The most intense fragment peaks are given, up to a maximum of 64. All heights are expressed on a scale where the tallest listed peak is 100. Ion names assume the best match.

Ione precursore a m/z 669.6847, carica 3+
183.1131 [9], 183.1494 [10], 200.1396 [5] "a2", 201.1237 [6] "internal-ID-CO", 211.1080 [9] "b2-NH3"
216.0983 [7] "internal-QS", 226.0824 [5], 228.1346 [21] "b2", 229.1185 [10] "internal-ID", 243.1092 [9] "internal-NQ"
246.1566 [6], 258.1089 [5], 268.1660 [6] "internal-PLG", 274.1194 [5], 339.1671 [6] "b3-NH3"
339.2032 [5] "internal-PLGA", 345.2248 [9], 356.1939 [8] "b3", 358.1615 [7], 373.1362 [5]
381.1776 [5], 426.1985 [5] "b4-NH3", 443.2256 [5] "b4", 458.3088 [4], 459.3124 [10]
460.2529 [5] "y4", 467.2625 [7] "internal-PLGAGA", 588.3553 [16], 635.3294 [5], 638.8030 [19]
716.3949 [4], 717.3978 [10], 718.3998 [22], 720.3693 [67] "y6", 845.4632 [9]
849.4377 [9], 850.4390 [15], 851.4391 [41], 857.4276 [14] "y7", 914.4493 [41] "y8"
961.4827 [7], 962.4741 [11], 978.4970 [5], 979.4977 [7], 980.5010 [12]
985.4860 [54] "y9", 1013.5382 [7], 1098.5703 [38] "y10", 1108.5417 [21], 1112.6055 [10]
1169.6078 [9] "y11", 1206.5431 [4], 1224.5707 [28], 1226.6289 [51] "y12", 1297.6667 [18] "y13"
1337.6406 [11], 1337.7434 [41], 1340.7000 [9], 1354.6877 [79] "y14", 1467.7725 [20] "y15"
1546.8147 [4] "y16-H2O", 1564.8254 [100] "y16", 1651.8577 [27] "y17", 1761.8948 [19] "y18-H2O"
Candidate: LNQSPLGAGALAGHPYGIDR (99%)
Formula: C88H139N27O27; Monoisotopic mass: 2006.0334 Da; Mass error: -0.5 ppm; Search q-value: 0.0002; Protein: Argininosuccinate lyase (ARG4, P04076); Residues: 196-215; Organism: Saccharomyces cerevisiae; Observed mass: 2006.032 Da

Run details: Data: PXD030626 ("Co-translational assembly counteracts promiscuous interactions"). Taxonomy: Saccharomyces cerevisiae. Sample conditions: material: affinity pull-down eluate. Proteins were subjected to digestion with trypsin. Instrument for these spectra: Orbitrap Fusion Lumos. The peak lists were processed by MaxQuant, which moves fragments of known charge to their 1+ m/z.